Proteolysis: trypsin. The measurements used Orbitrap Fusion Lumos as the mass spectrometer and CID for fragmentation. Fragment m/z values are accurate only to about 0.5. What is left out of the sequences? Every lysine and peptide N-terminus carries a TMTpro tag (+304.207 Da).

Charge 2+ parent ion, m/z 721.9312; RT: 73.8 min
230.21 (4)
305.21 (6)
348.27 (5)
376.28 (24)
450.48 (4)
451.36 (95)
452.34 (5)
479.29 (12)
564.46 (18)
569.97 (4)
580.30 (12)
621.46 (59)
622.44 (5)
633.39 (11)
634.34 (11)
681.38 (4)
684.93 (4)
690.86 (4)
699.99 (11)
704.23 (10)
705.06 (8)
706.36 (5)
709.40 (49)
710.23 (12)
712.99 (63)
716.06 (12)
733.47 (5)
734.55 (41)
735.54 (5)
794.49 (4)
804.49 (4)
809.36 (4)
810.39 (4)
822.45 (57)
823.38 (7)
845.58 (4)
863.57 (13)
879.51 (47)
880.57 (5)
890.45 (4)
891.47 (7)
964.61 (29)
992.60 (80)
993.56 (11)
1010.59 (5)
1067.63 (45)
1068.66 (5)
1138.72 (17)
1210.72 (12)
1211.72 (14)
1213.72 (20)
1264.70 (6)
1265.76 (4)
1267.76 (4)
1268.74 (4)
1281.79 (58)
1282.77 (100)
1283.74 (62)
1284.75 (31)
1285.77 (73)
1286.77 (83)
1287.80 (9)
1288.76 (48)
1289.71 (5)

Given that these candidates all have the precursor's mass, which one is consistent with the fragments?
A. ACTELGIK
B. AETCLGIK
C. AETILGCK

A. Compare the matched b and y ions: 14 for A, 10 for B and 4 for C.

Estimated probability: 0.99
Interpreted peaks: a1 (348.27); b1 (376.28); y1 (451.36); y1 isotope (452.34); b2 (479.29); y2 (564.46); b3 (580.30); y3 (621.46); y3 isotope (622.44); a4 (681.38); b4 (709.40); b4 isotope (710.23); precursor-H2O^2 (712.99); y4 (734.55); y4 isotope (735.54); a5 (794.49); b5-H2O (804.49); b5 (822.45); b5 isotope (823.38); y5-H2O (845.58); y5 (863.57); b6 (879.51); b6 isotope (880.57); y6 (964.61); b7 (992.60); b7 isotope (993.56); y7 (1067.63); y7 isotope (1068.66)